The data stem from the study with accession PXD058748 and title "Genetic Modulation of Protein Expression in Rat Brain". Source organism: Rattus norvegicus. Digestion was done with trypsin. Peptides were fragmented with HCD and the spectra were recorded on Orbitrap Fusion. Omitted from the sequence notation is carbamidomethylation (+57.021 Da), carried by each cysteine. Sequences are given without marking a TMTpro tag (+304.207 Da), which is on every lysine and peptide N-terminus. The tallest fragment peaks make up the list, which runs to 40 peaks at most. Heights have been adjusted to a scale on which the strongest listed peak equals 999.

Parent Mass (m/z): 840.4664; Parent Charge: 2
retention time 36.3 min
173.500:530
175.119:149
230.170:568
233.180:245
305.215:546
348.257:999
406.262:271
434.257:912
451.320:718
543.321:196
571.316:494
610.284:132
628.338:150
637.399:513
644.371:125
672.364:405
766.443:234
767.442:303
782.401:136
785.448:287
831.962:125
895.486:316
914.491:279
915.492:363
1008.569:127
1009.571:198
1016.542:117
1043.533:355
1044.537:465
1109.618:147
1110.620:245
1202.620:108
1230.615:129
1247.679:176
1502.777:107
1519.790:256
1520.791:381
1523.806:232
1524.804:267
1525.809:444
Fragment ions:
ion	m/z
y1	451.320
y2	637.399
y3	766.443
y4	895.486
y5	1008.569
y6	1109.618
b1	434.257
b2	571.316
b3	672.364
b4	785.448
b5	914.491
b6	1043.533
b4-H2O	767.442
a1	406.262
a2	543.321
a3	644.371
intact tag	305.215
Peptide matches:
1) EHTIEEWK | 99%
Mods: only the fixed ones
Molecular formula: C64[13C]14H120N14[15N]4O22
Error: +0.4 ppm
Share of listed intensity explained: 49%
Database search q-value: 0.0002
Stretches of unproven order: none